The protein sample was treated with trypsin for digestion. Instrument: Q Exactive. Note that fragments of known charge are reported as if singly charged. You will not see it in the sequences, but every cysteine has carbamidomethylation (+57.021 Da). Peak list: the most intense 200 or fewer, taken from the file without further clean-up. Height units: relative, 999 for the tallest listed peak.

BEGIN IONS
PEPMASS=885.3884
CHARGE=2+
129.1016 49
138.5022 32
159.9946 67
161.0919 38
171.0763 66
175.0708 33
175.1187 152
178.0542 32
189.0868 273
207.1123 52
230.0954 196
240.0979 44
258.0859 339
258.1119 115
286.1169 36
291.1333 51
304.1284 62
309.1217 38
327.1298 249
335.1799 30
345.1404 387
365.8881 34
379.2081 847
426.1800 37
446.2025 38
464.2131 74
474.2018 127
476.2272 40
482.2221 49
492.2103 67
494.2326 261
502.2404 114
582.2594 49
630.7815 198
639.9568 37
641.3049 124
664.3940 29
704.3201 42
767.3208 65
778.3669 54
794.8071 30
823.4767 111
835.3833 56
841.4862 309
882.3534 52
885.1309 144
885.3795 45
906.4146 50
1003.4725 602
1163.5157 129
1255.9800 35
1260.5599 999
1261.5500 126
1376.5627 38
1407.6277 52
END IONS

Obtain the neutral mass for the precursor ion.
Result 1768.762 Da; calc: (m/z − 1.00728) × 2.

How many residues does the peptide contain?
The peptide has 16 residues.

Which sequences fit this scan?
STSSFPCPAGHFN[Deamidated]GFR
Chance of being right: 0.99

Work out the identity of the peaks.
a2 161.0919
b2-H2O 171.0763
int. SS 175.0708
y1 175.1187
b2 189.0868
b3-H2O 258.1119
b4-H2O 345.1404
y3 379.2081
int. PCPA 426.1800
y4-H2O 476.2272
b5-H2O 492.2103
y4 494.2326
y9^2 502.2404
y10^2 582.2594
y11^2 630.7815
y5 641.3049
y12^2 704.3201
y6 778.3669
y7 835.3833
y8 906.4146
y9 1003.4725
y10 1163.5157
y11 1260.5599
y12 1407.6277

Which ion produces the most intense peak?
What appears at m/z 1260.5599 is y11, namely the last 11 residues (PCPAGHFNGFR), charge 1+.

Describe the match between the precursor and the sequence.
The m/z calculates to 885.3887, so the error is -0.3 ppm.

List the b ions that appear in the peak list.
b2.

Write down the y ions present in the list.
y1, y3, y4, y5, y6, y7, y8, y9, y10, y11 and y12.